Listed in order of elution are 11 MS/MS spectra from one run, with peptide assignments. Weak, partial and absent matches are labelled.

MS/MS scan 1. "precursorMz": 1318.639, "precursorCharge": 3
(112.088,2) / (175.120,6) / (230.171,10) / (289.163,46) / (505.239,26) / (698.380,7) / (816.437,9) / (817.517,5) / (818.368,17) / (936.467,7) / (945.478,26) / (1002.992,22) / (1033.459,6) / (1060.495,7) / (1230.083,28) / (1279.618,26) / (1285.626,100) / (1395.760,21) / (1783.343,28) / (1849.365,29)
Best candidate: (+229.16)-TK(+229.16)EYVSNDAAQS(+79.97)DDEEK(+229.16)LQSQPTDTDGGR with an M+2 precursor, strong, 90%
Modifications: a TMT 6/10/11-plex tag on the N-terminus, a TMT 6/10/11-plex tag on K2, phosphorylation on S12 and a TMT 6/10/11-plex tag on K17 | Theoretical neutral mass: 3950.8627 Da
Fragment annotation:
(112.088,2) "immonium R-NH3" / (175.120,6) "y1" / (230.171,10) "cleaved tag" / (289.163,46) "y3" / (505.239,26) "y5" / (698.380,7) "b8++" / (816.437,9) "y13++" / (817.517,5) "b3" / (818.368,17) "y8" / (936.467,7) "y15-H2O++" / (945.478,26) "y15++" / (1002.992,22) "y16++" / (1033.459,6) "y10" / (1060.495,7) "?" / (1230.083,28) "y21-H3PO4++" / (1279.618,26) "?" / (1285.626,100) "?" / (1395.760,21) "b8" / (1783.343,28) "?" / (1849.365,29) "?"

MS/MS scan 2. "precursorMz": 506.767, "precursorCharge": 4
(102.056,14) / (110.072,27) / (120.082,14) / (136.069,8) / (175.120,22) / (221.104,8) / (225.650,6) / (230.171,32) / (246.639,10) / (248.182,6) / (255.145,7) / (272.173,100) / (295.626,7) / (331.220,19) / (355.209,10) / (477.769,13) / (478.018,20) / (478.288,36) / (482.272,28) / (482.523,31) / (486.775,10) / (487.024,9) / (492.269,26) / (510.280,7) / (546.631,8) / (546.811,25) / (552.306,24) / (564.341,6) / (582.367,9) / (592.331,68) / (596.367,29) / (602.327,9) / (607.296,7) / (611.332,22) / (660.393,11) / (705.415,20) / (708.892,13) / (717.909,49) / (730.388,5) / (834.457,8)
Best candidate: (+229.16)-TFNLEK(+229.16)QN(+0.98)HT(+79.97)PR, strong, 90%
Modifications: a TMT 6/10/11-plex tag on the N-terminus, a TMT 6/10/11-plex tag on K6, deamidation on N8 and phosphorylation on T10 | Theoretical neutral mass: 2023.0294 Da
Fragment annotation:
(102.056,14) "immonium E" / (110.072,27) "immonium H" / (120.082,14) "immonium F" / (136.069,8) "?" / (175.120,22) "y1" / (221.104,8) "?" / (225.650,6) "?" / (230.171,32) "cleaved tag" / (246.639,10) "y4-H3PO4++" / (248.182,6) "?" / (255.145,7) "y2-NH3" / (272.173,100) "y2" / (295.626,7) "y4++" / (331.220,19) "b1" / (355.209,10) "y3-H3PO4" / (477.769,13) "?" / (478.018,20) "?" / (478.288,36) "b2" / (482.272,28) "precursor-H3PO4++++" / (482.523,31) "precursor-H3PO4++++ M+1" / (486.775,10) "?" / (487.024,9) "?" / (492.269,26) "y4-H3PO4" / (510.280,7) "?" / (546.631,8) "?" / (546.811,25) "y7-H3PO4++" / (552.306,24) "?" / (564.341,6) "a3" / (582.367,9) "?" / (592.331,68) "b3" / (596.367,29) "b6++" / (602.327,9) "?" / (607.296,7) "y5-H3PO4" / (611.332,22) "y8-H3PO4++" / (660.393,11) "b7++" / (705.415,20) "b4" / (708.892,13) "b8-H2O++" / (717.909,49) "b8++" / (730.388,5) "?" / (834.457,8) "b5"

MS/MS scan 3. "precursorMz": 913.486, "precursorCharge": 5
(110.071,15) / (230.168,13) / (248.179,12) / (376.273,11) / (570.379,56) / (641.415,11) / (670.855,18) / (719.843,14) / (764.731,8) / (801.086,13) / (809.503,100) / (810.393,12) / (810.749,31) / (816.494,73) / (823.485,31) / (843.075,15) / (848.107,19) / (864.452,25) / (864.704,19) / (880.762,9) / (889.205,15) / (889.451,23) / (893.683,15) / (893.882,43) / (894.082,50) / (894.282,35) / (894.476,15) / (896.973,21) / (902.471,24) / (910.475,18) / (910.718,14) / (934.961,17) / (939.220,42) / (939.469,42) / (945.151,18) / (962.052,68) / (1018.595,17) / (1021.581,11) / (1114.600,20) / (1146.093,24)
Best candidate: (+229.16)-LS(+79.97)RGSIDREDGSLQGPIGNQHIYQPVGK(+229.16)PDPAAPPK(+229.16) with an M+1 precursor, weak, 40%; or (+229.16)-LSRGS(+79.97)IDREDGSLQGPIGNQHIYQPVGK(+229.16)PDPAAPPK(+229.16) with an M+1 precursor, very weak, 25%; or (+229.16)-LS(+79.97)RGSIDREDGSLQGPIGN(+0.98)QHIYQPVGK(+229.16)PDPAAPPK(+229.16), very weak, 15%
Fragment annotation for the first candidate:
(110.071,15) "immonium H" / (230.168,13) "cleaved tag" / (248.179,12) "?" / (376.273,11) "y1" / (570.379,56) "y3" / (641.415,11) "y4" / (670.855,18) "b10-H3PO4++" / (719.843,14) "b10++" / (764.731,8) "?" / (801.086,13) "?" / (809.503,100) "y6" / (810.393,12) "?" / (810.749,31) "?" / (816.494,73) "y12++" / (823.485,31) "internal PVGK(+229.16)PD" / (843.075,15) "b21+++" / (848.107,19) "?" / (864.452,25) "?" / (864.704,19) "?" / (880.762,9) "b22+++" / (889.205,15) "?" / (889.451,23) "?" / (893.683,15) "precursor-H3PO4^5" / (893.882,43) "precursor-H3PO4^5 M+1" / (894.082,50) "precursor-H3PO4^5 M+2" / (894.282,35) "precursor-H3PO4^5 M+3" / (894.476,15) "?" / (896.973,21) "?" / (902.471,24) "?" / (910.475,18) "?" / (910.718,14) "?" / (934.961,17) "?" / (939.220,42) "?" / (939.469,42) "?" / (945.151,18) "?" / (962.052,68) "y14++" / (1018.595,17) "y15++" / (1021.581,11) "y8" / (1114.600,20) "?" / (1146.093,24) "?"

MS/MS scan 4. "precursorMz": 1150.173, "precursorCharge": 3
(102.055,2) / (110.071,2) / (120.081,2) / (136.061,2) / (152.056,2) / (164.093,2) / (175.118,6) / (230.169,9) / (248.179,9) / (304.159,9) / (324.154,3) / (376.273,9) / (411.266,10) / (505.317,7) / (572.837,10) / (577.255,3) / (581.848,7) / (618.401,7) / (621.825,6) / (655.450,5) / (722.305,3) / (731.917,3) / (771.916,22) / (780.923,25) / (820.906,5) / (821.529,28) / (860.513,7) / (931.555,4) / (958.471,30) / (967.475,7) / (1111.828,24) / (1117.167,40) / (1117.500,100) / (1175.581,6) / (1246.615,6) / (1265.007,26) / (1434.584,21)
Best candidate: (+229.16)-LRRPS(+79.97)PPEPWDEEDGASC(+57.02)STFFGSEER with an M+1 precursor, strong, 90%
Modifications: a TMT 6/10/11-plex tag on the N-terminus, phosphorylation on S5 and carbamidomethylation on C18 | Theoretical neutral mass: 3446.5078 Da
Fragment annotation:
(102.055,2) "immonium E" / (110.071,2) "?" / (120.081,2) "immonium F" / (136.061,2) "?" / (152.056,2) "?" / (164.093,2) "?" / (175.118,6) "y1" / (230.169,9) "cleaved tag" / (248.179,9) "?" / (304.159,9) "y2" / (324.154,3) "internal PPE" / (376.273,9) "?" / (411.266,10) "b5-H3PO4++" / (505.317,7) "?" / (572.837,10) "b8-H3PO4++" / (577.255,3) "y5" / (581.848,7) "?" / (618.401,7) "?" / (621.825,6) "b8++" / (655.450,5) "b3" / (722.305,3) "internal PPEPWD" / (731.917,3) "?" / (771.916,22) "b11-H3PO4++" / (780.923,25) "?" / (820.906,5) "b11++" / (821.529,28) "b5-H3PO4" / (860.513,7) "?" / (931.555,4) "?" / (958.471,30) "b14-H3PO4++" / (967.475,7) "?" / (1111.828,24) "?" / (1117.167,40) "precursor-H3PO4+++" / (1117.500,100) "precursor-H3PO4+++ M+1" / (1175.581,6) "?" / (1246.615,6) "?" / (1265.007,26) "y22++" / (1434.584,21) "y13"

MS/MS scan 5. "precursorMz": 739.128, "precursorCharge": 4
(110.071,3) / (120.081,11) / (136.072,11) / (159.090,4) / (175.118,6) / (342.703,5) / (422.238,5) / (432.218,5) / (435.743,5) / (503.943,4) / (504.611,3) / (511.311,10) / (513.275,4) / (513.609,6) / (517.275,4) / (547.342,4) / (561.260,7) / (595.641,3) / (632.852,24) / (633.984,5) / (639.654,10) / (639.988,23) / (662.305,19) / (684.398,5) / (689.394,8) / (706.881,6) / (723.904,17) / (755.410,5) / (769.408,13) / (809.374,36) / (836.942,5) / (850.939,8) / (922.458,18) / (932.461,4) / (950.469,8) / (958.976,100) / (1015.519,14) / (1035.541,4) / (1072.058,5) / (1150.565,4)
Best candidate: (+229.16)-K(+229.16)RYDQDLC(+57.02)YTDILFTEQER with an M+2 precursor, very strong, 99%
Modifications: a TMT 6/10/11-plex tag on the N-terminus, a TMT 6/10/11-plex tag on K1 and carbamidomethylation on C8 | Theoretical neutral mass: 2950.4901 Da
Fragment annotation:
(110.071,3) "?" / (120.081,11) "immonium F" / (136.072,11) "?" / (159.090,4) "?" / (175.118,6) "y1" / (342.703,5) "?" / (422.238,5) "b6+++" / (432.218,5) "y3" / (435.743,5) "?" / (503.943,4) "?" / (504.611,3) "?" / (511.311,10) "b4++" / (513.275,4) "b8+++" / (513.609,6) "b8+++ M+1" / (517.275,4) "?" / (547.342,4) "?" / (561.260,7) "y4" / (595.641,3) "?" / (632.852,24) "b6++" / (633.984,5) "?" / (639.654,10) "b11+++" / (639.988,23) "b11+++ M+1" / (662.305,19) "y5" / (684.398,5) "?" / (689.394,8) "b7++" / (706.881,6) "?" / (723.904,17) "?" / (755.410,5) "?" / (769.408,13) "b8++" / (809.374,36) "y6" / (836.942,5) "?" / (850.939,8) "b9++" / (922.458,18) "y7" / (932.461,4) "?" / (950.469,8) "b11-NH3++" / (958.976,100) "b11++" / (1015.519,14) "b12++" / (1035.541,4) "y8" / (1072.058,5) "b13++" / (1150.565,4) "y9"

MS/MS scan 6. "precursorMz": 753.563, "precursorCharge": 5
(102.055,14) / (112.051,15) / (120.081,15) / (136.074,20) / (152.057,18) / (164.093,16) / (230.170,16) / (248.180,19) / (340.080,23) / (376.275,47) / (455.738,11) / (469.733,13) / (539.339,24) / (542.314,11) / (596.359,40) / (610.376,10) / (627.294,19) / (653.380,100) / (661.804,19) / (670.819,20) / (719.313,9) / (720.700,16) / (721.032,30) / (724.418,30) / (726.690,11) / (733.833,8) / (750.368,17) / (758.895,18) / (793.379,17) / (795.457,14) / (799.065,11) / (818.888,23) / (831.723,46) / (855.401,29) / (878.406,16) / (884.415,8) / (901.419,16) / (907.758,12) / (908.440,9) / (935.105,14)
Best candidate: (+229.16)-TRNS(+79.97)GIWESPELDRNLAEDASSTEAAGGYK(+229.16) with an M+1 precursor, weak, 40%; or (+229.16)-T(+79.97)RNSGIWESPELDRNLAEDASSTEAAGGYK(+229.16) with an M+1 precursor, very weak, 35%; or (+229.16)-T(+79.97)RNSGIWESPELDRN(+0.98)LAEDASSTEAAGGYK(+229.16), very weak, 10%
Fragment annotation for the first candidate:
(102.055,14) "immonium E" / (112.051,15) "?" / (120.081,15) "?" / (136.074,20) "immonium Y" / (152.057,18) "?" / (164.093,16) "?" / (230.170,16) "cleaved tag" / (248.180,19) "?" / (340.080,23) "?" / (376.275,47) "y1" / (455.738,11) "?" / (469.733,13) "b6++" / (539.339,24) "y2" / (542.314,11) "?" / (596.359,40) "y3" / (610.376,10) "?" / (627.294,19) "b8++" / (653.380,100) "y4" / (661.804,19) "b9-H2O++" / (670.819,20) "b9++" / (719.313,9) "?" / (720.700,16) "?" / (721.032,30) "?" / (724.418,30) "y5" / (726.690,11) "b16+++" / (733.833,8) "?" / (750.368,17) "b17+++" / (758.895,18) "?" / (793.379,17) "y14++" / (795.457,14) "y6" / (799.065,11) "?" / (818.888,23) "?" / (831.723,46) "b19+++" / (855.401,29) "b20+++" / (878.406,16) "?" / (884.415,8) "b21+++" / (901.419,16) "?" / (907.758,12) "?" / (908.440,9) "?" / (935.105,14) "?"

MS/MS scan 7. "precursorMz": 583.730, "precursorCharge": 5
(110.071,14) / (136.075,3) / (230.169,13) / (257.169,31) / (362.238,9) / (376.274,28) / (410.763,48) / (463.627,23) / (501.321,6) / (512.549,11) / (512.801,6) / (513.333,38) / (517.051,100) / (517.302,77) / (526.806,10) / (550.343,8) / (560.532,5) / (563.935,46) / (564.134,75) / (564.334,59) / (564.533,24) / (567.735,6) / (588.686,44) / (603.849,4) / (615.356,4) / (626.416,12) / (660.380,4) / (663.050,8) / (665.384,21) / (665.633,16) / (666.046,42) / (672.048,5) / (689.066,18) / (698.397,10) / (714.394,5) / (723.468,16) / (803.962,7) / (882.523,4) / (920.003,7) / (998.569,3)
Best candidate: (+229.16)-SEK(+229.16)LK(+229.16)DLFDYS(+79.97)PPLHK(+229.16) with an M+1 precursor, strong, 90%
Modifications: a TMT 6/10/11-plex tag on the N-terminus, a TMT 6/10/11-plex tag on K3, a TMT 6/10/11-plex tag on K5, phosphorylation on S11 and a TMT 6/10/11-plex tag on K16 | Theoretical neutral mass: 2912.6224 Da
Fragment annotation:
(110.071,14) "immonium H" / (136.075,3) "immonium Y" / (230.169,13) "cleaved tag" / (257.169,31) "y2++" / (362.238,9) "y4++" / (376.274,28) "y1" / (410.763,48) "y5++" / (463.627,23) "b6+++" / (501.321,6) "b7+++" / (512.549,11) "?" / (512.801,6) "?" / (513.333,38) "y2" / (517.051,100) "?" / (517.302,77) "?" / (526.806,10) "y7-H3PO4++" / (550.343,8) "b8+++" / (560.532,5) "?" / (563.935,46) "precursor-H3PO4^5" / (564.134,75) "precursor-H3PO4^5 M+1" / (564.334,59) "precursor-H3PO4^5 M+2" / (564.533,24) "precursor-H3PO4^5 M+3" / (567.735,6) "?" / (588.686,44) "b9+++" / (603.849,4) "?" / (615.356,4) "?" / (626.416,12) "y3" / (660.380,4) "?" / (663.050,8) "?" / (665.384,21) "?" / (665.633,16) "?" / (666.046,42) "?" / (672.048,5) "?" / (689.066,18) "?" / (698.397,10) "?" / (714.394,5) "y10-H3PO4++" / (723.468,16) "y4" / (803.962,7) "?" / (882.523,4) "b9++" / (920.003,7) "?" / (998.569,3) "b11-H3PO4++"

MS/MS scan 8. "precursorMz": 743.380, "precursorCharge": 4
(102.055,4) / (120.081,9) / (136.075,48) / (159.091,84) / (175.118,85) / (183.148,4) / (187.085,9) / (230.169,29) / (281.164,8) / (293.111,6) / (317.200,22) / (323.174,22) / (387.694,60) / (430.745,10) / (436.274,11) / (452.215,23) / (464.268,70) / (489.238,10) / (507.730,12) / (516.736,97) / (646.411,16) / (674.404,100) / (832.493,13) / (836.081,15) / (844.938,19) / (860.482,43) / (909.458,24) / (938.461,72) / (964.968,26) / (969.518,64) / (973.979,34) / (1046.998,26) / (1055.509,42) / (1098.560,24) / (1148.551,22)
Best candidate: (+229.16)-SFPLWYEEALK(+229.16)DEEERAQDR with an M+1 precursor, very strong, 99%
Modifications: a TMT 6/10/11-plex tag on the N-terminus and a TMT 6/10/11-plex tag on K11 | Theoretical neutral mass: 2968.4972 Da
Fragment annotation:
(102.055,4) "immonium E" / (120.081,9) "immonium F" / (136.075,48) "immonium Y" / (159.091,84) "immonium W" / (175.118,85) "y1" / (183.148,4) "?" / (187.085,9) "?" / (230.169,29) "cleaved tag" / (281.164,8) "?" / (293.111,6) "internal YE" / (317.200,22) "b1" / (323.174,22) "y5++" / (387.694,60) "y6++" / (430.745,10) "?" / (436.274,11) "a2" / (452.215,23) "y7++" / (464.268,70) "b2" / (489.238,10) "y4" / (507.730,12) "y8-H2O++" / (516.736,97) "y8++" / (646.411,16) "a4" / (674.404,100) "b4" / (832.493,13) "a5" / (836.081,15) "y18+++" / (844.938,19) "y12++" / (860.482,43) "b5" / (909.458,24) "y13++" / (938.461,72) "?" / (964.968,26) "y14-H2O++" / (969.518,64) "b12++" / (973.979,34) "y14++" / (1046.998,26) "y15-NH3++" / (1055.509,42) "y15++" / (1098.560,24) "b14++" / (1148.551,22) "y16++"

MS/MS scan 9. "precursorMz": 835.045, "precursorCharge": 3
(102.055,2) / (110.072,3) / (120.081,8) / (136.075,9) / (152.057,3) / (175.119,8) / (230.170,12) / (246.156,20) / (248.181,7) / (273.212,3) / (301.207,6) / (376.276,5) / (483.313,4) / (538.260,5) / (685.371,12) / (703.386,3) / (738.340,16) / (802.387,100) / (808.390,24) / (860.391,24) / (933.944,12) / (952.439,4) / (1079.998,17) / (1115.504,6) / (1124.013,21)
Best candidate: (+229.16)-AIS(+79.97)SDMFFGREVDAEYEAR with an M+1 precursor, moderate, 65%; or (+229.16)-AISS(+79.97)DMFFGREVDAEYEAR with an M+1 precursor, very weak, 20%
Positional isomers that this scan does not fully resolve.
Fragment annotation for the first candidate:
(102.055,2) "immonium E" / (110.072,3) "?" / (120.081,8) "immonium F" / (136.075,9) "immonium Y" / (152.057,3) "?" / (175.119,8) "y1" / (230.170,12) "cleaved tag" / (246.156,20) "y2" / (248.181,7) "?" / (273.212,3) "a1" / (301.207,6) "b1" / (376.276,5) "?" / (483.313,4) "b3-H3PO4" / (538.260,5) "y4" / (685.371,12) "b5-H3PO4" / (703.386,3) "?" / (738.340,16) "y6" / (802.387,100) "?" / (808.390,24) "?" / (860.391,24) "y14++" / (933.944,12) "b15-H3PO4++" / (952.439,4) "y8" / (1079.998,17) "b17-H3PO4++" / (1115.504,6) "?" / (1124.013,21) "?"

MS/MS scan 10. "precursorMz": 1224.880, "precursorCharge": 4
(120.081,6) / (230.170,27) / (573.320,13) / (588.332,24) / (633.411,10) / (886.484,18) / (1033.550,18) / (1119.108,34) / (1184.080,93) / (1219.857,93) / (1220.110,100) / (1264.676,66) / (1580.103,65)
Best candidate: (+229.16)-AANSLEAFIFETQDK(+229.16)LYQPEYQEVSTEEQREEISGK(+229.16) with an M+2 precursor, weak, 60%
Fragment annotation:
(120.081,6) "immonium F" / (230.170,27) "cleaved tag" / (573.320,13) "b4" / (588.332,24) "y8++" / (633.411,10) "y4" / (886.484,18) "b7" / (1033.550,18) "b8" / (1119.108,34) "b16++" / (1184.080,93) "y18++" / (1219.857,93) "?" / (1220.110,100) "precursor-NH3++++" / (1264.676,66) "b18++" / (1580.103,65) "?"

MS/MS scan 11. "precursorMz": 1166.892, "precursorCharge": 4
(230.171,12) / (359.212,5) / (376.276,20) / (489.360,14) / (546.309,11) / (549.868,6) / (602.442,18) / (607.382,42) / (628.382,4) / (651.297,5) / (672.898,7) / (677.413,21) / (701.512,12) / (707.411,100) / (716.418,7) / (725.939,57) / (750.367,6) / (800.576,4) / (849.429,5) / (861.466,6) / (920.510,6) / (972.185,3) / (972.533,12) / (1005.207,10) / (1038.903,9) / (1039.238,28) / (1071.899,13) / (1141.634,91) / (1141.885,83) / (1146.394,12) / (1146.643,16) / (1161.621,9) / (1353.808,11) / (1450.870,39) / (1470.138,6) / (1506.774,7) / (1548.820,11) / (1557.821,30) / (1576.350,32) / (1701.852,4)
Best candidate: (+229.16)-EVGLLK(+229.16)DMS(+79.97)PLSETEMALGK(+229.16)DVTPPPETEVVLIK(+229.16) with an M+2 precursor, strong, 85%
Modifications: a TMT 6/10/11-plex tag on the N-terminus, a TMT 6/10/11-plex tag on K6, phosphorylation on S9, a TMT 6/10/11-plex tag on K20 and a TMT 6/10/11-plex tag on K34 | Theoretical neutral mass: 4661.5376 Da
Fragment annotation:
(230.171,12) "cleaved tag" / (359.212,5) "b1" / (376.276,20) "y1" / (489.360,14) "y2" / (546.309,11) "?" / (549.868,6) "b6++" / (602.442,18) "y3" / (607.382,42) "b7++" / (628.382,4) "b4" / (651.297,5) "internal PPPETE" / (672.898,7) "b8++" / (677.413,21) "y10++" / (701.512,12) "y4" / (707.411,100) "b9-H3PO4++" / (716.418,7) "?" / (725.939,57) "y11++" / (750.367,6) "?" / (800.576,4) "y5" / (849.429,5) "?" / (861.466,6) "b11++" / (920.510,6) "b13-H3PO4++" / (972.185,3) "?" / (972.533,12) "?" / (1005.207,10) "?" / (1038.903,9) "?" / (1039.238,28) "?" / (1071.899,13) "?" / (1141.634,91) "?" / (1141.885,83) "precursor-H3PO4++++" / (1146.394,12) "?" / (1146.643,16) "?" / (1161.621,9) "?" / (1353.808,11) "y10" / (1450.870,39) "y11" / (1470.138,6) "?" / (1506.774,7) "b21++" / (1548.820,11) "?" / (1557.821,30) "?" / (1576.350,32) "?" / (1701.852,4) "?"

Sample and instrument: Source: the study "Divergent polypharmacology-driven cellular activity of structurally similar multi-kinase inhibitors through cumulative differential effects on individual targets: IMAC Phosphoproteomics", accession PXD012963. Origin (species): Homo sapiens. H1155 cells treated 3 h with 1 µM drug or DMSO; TMT 6-plex labelling, basic pH reversed-phase fractionation into 12 fractions, IMAC phosphopeptide enrichment; nano C18 LC, 120 min gradient, Q Exactive Plus data-dependent MS/MS. Sample details: strain: NCI-H1155; material: cells; health: lung cancer cell line; dose: 1 µM; time: 3 h; extract: IMAC phosphopeptide enrichment; tmt channels: DMSO vehicle, foretinib, cabozantinib (duplicates each). Digestion protease: trypsin.